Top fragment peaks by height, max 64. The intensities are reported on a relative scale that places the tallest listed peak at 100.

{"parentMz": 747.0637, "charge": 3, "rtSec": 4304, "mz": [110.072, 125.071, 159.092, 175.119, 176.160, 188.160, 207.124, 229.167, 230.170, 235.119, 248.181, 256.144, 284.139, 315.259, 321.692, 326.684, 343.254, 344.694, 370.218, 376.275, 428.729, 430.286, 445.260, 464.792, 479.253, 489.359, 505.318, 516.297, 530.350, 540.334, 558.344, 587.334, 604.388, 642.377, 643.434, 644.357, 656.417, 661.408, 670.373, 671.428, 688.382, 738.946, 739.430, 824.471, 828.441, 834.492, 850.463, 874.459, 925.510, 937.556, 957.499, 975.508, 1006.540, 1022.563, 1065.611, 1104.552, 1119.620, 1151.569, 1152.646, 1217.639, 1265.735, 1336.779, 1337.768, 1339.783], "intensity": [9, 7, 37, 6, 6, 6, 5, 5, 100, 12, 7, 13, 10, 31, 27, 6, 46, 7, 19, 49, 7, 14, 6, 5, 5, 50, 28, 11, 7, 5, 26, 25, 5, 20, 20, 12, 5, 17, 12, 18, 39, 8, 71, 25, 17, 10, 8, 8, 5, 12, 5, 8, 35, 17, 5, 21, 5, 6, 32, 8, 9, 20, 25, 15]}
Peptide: (tmt)-SGAAATWTELPWPHEK(tmt)
How sure: 0.99
PTMs: a TMT 6/10/11-plex tag on the N-terminus and a TMT 6/10/11-plex tag on K16 | Calculated monoisotopic mass: 2238.1839 Da | Mass error: -6.5 ppm | Explained intensity: 47% | Organism: Equus caballus | Order taken from the database: S1-A3
Explained peaks: y1 at 376.28, y2 at 505.32, y3 at 642.38, y3^2 at 321.69, y4 at 739.43, y4^2 at 370.22, y5 at 925.51, y6 at 1022.56, b3 at 445.26, b4 at 516.30, b5 at 587.33, b6 at 688.38, b7 at 874.46, b8 at 975.51, b9 at 1104.55, b10 at 1217.64, b6-H2O at 670.37, b8-H2O at 957.50, imm(H) at 110.07, imm(W) at 159.09, intact tag at 230.17
Probable co-eluting peptide: (tmt)-ISQLYGDLK(tmt) (2+, m/z 747.94): b2 at 430.29, y2 at 489.36, b3 at 558.34, y3 at 604.39, y4 at 661.41, b4 at 671.43, y5 at 824.47, b5 at 834.49, y6 at 937.56, b7 at 1006.54, y7 at 1065.61, b8 at 1119.62, y8 at 1152.65

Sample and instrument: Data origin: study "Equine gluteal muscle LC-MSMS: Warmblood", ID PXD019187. The sample was sourced from Equus caballus. Snap-frozen gluteal muscle in RIPA buffer; FASP trypsin digest; C18 desalting; TMT10 labelling, pooled; OFFGEL fractionation into 12 fractions; EASY-nLC 1200 C18 nano-LC; Q Exactive HF-X, top 20 HCD. The sample: strain: Warmblood; material: gluteus medius muscle; mixed groups: myofibrillar myopathy and control horses in one TMT10 set; extract: RIPA buffer protein extract, tryptic peptides. enzyme=trypsin.